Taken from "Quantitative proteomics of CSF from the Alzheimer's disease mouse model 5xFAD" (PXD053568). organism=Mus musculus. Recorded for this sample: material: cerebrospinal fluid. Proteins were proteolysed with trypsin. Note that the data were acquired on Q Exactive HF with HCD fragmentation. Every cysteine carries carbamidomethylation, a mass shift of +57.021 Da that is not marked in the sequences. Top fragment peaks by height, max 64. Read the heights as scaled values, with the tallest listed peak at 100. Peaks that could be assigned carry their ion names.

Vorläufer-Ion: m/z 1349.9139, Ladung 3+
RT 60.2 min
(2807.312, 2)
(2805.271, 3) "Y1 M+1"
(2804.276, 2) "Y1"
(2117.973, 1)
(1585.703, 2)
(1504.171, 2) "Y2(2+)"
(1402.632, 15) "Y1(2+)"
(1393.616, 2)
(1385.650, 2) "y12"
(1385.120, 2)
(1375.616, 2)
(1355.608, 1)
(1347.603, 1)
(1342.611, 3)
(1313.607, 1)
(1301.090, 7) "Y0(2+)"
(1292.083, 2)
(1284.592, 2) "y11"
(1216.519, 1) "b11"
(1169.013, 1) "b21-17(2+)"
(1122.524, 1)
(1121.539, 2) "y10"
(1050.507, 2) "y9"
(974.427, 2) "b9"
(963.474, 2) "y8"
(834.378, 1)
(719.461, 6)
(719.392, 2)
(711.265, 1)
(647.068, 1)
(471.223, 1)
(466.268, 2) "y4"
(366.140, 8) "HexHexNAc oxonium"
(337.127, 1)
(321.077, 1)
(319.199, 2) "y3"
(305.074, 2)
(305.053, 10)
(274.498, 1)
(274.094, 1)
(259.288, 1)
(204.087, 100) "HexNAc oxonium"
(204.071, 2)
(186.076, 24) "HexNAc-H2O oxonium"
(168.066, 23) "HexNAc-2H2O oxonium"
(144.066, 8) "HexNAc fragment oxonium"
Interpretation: ILDQACGTDNQTYASSCHLFATK, glycosylated (about 1445 Da of glycan, composition uncertain), taking the precursor as the M+2 isotope peak
Estimated confidence: 0.90